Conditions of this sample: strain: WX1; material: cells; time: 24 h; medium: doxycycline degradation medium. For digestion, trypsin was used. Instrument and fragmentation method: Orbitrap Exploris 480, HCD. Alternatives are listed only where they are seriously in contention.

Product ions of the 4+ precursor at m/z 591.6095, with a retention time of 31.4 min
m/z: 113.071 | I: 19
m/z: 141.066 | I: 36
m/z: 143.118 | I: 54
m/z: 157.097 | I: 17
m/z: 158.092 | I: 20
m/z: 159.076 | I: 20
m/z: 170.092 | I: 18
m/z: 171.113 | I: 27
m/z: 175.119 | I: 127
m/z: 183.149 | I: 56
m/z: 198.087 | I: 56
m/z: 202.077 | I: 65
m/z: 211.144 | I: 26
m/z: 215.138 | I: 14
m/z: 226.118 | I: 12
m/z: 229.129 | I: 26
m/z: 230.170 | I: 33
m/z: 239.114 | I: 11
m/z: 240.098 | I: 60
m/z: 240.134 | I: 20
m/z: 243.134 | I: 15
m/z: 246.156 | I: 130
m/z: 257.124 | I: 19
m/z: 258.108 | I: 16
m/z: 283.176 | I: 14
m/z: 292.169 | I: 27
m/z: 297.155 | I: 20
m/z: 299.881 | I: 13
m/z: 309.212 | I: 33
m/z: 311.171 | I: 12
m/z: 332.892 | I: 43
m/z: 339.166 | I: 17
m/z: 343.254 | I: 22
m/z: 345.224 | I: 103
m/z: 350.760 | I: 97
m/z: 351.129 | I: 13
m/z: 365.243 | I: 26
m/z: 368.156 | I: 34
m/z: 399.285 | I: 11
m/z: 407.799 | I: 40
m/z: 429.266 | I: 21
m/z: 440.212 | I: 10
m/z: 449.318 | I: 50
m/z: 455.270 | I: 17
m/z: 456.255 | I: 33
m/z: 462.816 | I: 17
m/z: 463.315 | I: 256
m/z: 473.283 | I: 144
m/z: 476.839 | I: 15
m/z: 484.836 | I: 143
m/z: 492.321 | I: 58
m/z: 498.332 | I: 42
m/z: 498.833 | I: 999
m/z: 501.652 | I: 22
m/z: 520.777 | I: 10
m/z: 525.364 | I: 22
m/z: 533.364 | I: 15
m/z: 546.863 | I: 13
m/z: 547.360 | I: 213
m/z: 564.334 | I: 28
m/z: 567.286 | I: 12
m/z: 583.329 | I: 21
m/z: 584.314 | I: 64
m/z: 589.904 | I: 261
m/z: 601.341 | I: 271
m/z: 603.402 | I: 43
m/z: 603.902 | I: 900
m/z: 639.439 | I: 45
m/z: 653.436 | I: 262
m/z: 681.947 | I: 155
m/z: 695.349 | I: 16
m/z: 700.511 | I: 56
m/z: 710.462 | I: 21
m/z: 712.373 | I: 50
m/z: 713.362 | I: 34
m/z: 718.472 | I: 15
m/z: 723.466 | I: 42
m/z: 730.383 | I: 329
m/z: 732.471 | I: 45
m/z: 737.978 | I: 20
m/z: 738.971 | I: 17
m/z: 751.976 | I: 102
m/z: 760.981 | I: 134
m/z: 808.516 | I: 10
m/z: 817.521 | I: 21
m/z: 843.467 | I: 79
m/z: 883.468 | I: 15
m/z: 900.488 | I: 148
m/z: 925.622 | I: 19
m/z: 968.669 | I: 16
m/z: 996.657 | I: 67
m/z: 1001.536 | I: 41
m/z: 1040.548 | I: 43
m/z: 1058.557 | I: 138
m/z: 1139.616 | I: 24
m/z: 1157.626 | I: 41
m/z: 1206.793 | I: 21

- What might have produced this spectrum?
  (tmt)-LK(tmt)PQAPIVGTGLEQQVAR - very high

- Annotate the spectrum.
  int(GT-H2O) at 141.066, int(GL-CO) at 143.118, int(VG) at 157.097, y1-NH3 at 158.092, int(GT) at 159.076, int(GL) at 171.113, y1 at 175.119, int(PI-CO) at 183.149, int(PI) at 211.144, int(LE-CO) at 215.138, int(PQ) at 226.118, y2-NH3 at 229.129, tag ion at 230.170, int(EQ-H2O) at 240.098, int(LE) at 243.134, y2 at 246.156, int(QQ) at 257.124, int(EQ) at 258.108, int(PQA) at 297.155, b1 at 343.254, y3 at 345.224, b2²⁺ at 350.760, b3²⁺ at 399.285, y4-H2O at 455.270, y4-NH3 at 456.255, b4²⁺ at 463.315, y4 at 473.283, b5²⁺ at 498.833, y10-H2O²⁺ at 520.777, b6²⁺ at 547.360, y5-NH3 at 584.314, y5 at 601.341, b7²⁺ at 603.902, b8²⁺ at 653.436, b9²⁺ at 681.947, b2 at 700.511, y6-H2O at 712.373, y6-NH3 at 713.362, b10-H2O²⁺ at 723.466, y6 at 730.383, b10²⁺ at 732.471, b11-H2O²⁺ at 751.976, b11²⁺ at 760.981, b12-H2O²⁺ at 808.516, b12²⁺ at 817.521, y7 at 843.467, y8-NH3 at 883.468, y8 at 900.488, b4 at 925.622, a5 at 968.669, b5 at 996.657, y9 at 1001.536, y10-H2O at 1040.548, y10 at 1058.557, y11-H2O at 1139.616, y11 at 1157.626, b7 at 1206.793